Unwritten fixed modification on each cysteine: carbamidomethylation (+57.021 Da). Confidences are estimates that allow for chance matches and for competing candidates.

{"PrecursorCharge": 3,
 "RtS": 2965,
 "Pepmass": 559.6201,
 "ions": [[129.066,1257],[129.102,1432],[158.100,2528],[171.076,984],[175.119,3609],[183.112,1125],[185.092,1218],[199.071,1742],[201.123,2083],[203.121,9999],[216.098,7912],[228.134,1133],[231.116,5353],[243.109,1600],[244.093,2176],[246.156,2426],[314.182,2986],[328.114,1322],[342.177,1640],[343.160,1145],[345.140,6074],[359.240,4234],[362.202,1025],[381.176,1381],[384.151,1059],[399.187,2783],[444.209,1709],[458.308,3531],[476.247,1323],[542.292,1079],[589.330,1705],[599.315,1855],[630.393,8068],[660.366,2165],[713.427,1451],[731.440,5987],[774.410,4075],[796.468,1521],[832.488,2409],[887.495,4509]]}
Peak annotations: 129.066 [int(AG)] | 175.119 [y1] | 183.112 [int(TV-H2O)] | 199.071 [b2-NH3] | 201.123 [int(TV)] | 216.098 [b2] | 228.134 [int(VAG)] | 244.093 [int(NE)] | 246.156 [y2] | 328.114 [b3-NH3] | 343.160 [int(NEV)] | 345.140 [b3] | 359.240 [y3] | 444.209 [b4] | 458.308 [y4] | 630.393 [y6] | 713.427 [y7-H2O] | 731.440 [y7] | 832.488 [y8]
Sequence: TNEVAGDGTTTATVLAR (very high)
Modified residues: none
Monoisotopic mass: 1675.8377 Da
Precursor mass error: +0.5 ppm
Intensity explained: 53%
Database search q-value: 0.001
Source protein: 60 kDa chaperonin (A0A0F7SNM6)
Neutral mass: 1675.838 Da

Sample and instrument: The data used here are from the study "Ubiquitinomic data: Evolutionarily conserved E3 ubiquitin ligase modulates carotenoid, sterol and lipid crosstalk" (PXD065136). The sample derives from Phaffia rhodozyma. Sample conditions: strain: CBS 6938; genotype: wild type; material: cells; time: 12 h culture; extract: K-ε-GG ubiquitin remnant peptide enrichment. Enzyme used for proteolysis: trypsin. Which instrument and fragmentation? Q Exactive HF-X and HCD.